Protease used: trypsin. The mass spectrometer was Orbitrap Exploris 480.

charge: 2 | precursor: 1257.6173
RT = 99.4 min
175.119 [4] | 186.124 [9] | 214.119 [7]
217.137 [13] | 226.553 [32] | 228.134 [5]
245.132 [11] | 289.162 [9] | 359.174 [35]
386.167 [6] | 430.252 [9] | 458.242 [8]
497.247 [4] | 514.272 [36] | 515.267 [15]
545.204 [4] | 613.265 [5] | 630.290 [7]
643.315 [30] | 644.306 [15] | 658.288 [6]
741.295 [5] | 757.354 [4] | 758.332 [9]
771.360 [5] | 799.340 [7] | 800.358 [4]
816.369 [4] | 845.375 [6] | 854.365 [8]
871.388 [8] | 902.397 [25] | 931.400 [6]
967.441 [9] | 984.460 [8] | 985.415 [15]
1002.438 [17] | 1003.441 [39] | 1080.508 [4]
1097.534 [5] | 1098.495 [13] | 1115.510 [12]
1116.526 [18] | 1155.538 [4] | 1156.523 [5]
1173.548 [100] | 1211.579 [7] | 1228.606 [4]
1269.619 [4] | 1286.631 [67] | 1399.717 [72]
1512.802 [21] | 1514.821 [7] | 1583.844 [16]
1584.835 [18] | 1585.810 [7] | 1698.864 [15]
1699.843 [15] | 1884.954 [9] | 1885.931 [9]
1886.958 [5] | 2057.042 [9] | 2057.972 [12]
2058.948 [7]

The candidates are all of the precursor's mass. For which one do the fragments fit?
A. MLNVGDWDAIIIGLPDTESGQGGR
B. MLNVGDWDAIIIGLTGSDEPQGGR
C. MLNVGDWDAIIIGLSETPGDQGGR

Answer: B

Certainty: almost certain
Ions assigned:
y1 +R	175.119
y3 +GG	289.162
y5 +PQ	514.272
y6 +E	643.315
y8 +SD	845.375
y9 +G	902.397
y10 +T	1003.441
y11 +L	1116.526
y12 +G	1173.548
y13 +I	1286.631
y14 +I	1399.717
y15 +I	1512.802
y16 +A	1583.844
y17 +D	1698.864
y18 +W	1884.954
b2 +ML	245.132
b3 +N	359.174
b4 +V	458.242
b5 +G	515.267
b6 +D	630.290
b7 +W	816.369
b8 +D	931.400
b9 +A	1002.438
b10 +I	1115.510
b11 +I	1228.606
y12-18	1155.538
y12-17	1156.523
b6-17	613.265
b7-17	799.340
b9-17	985.415
b10-17	1098.495
b11-17	1211.579
a2	217.137
int NV-28	186.124
int NV	214.119
int LN	228.134
int NVGD	386.167
y16 iso1	1584.835